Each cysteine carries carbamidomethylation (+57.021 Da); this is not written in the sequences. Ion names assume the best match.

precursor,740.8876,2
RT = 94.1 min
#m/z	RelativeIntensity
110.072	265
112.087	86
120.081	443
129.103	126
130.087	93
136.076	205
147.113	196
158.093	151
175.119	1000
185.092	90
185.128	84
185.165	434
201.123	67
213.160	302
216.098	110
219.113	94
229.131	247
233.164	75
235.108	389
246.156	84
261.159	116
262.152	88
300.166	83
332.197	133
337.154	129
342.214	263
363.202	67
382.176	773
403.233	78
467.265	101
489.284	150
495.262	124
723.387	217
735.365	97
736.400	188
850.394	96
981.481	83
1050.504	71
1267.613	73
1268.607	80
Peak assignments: 120.08 immonium F, 185.17 a2, 213.16 b2, 342.21 b3-H2O, 147.11 y1, 129.10 y1-H2O, 735.37 y7, 850.39 y8, 130.09 y1-NH3, 1268.61 y12, 1050.50 y10
Likeliest peptide: LVFASLDGTNTSQK, probability 90%
Modified residues: none
Molecular formula: C64H105N17O23
Monoisotopic mass: 1479.7569 Da
Matched intensity: 29%
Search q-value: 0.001
Organism: Caenorhabditis elegans
Precursor neutral mass: 1479.761 Da
Order taken from the database: L1-V2, F3-A4, S5-L6, G8-Q13

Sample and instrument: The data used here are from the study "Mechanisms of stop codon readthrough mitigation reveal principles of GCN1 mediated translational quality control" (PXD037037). Species in the dataset: Caenorhabditis elegans and Homo sapiens. Worm lysates were used for GFP-Trap or UV-crosslinked biotinylated-probe mRNA pull-down. Bound proteins were digested on-bead with the iST kit (trypsin) and measured label-free on a Q Exactive HF. Proteins were digested with trypsin. For these measurements the instrument was Q Exactive HF and fragmentation was done by HCD.